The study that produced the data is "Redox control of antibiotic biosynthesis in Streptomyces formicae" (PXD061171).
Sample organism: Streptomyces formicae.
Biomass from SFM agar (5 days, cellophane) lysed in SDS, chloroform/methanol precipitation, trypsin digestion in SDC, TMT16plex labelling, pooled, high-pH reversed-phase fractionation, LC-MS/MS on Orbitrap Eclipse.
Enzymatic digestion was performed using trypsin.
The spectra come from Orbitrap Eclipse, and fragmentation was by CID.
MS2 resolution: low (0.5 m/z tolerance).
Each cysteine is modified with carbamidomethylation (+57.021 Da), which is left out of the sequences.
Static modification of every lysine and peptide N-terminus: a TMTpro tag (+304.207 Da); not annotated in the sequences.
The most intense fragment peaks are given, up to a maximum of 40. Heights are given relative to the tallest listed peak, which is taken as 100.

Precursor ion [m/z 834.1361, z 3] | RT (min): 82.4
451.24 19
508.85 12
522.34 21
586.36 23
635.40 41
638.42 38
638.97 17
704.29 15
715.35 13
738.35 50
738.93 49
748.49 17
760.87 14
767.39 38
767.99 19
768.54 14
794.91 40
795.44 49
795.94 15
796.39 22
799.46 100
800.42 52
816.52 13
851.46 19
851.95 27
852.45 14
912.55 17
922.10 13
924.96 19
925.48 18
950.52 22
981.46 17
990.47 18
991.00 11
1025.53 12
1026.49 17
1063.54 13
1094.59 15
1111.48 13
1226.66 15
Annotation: y7 at 799.46, y8 at 912.55, y9 at 1025.53, b6^2+ at 508.85, b9^2+ at 638.42, b11^2+ at 738.35, b12^2+ at 795.44, b13^2+ at 851.95, y7 isotope at 800.42
Call: RVTIIESGDAELLPGELVER
Probability correct: 0.90
PTMs: only the fixed ones
Backbone bonds with an ion: 5 of 19
Organism: Streptomyces formicae
Order not fixed by the main ion series: R1-E6, S7-D9, A10-E11, P14-R20